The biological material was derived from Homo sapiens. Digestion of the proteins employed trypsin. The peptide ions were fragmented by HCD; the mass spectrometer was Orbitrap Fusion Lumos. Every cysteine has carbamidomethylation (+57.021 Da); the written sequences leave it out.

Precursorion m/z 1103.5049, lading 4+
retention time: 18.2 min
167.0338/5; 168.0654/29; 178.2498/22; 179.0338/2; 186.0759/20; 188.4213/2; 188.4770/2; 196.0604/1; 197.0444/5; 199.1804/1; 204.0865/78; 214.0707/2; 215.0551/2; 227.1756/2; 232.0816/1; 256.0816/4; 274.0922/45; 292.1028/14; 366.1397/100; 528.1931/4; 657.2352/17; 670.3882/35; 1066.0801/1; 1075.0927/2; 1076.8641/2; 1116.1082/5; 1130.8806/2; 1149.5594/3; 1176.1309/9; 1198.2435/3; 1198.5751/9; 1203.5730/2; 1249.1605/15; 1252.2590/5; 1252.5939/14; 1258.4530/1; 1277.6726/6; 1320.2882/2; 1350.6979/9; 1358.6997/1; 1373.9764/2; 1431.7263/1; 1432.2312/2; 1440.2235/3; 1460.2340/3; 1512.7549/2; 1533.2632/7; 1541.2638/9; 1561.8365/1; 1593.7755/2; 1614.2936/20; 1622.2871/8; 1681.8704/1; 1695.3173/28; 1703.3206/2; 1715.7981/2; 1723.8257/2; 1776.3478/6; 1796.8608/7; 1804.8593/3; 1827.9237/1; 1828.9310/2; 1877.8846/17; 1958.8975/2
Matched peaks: no assignments
Plausible peptides: unassigned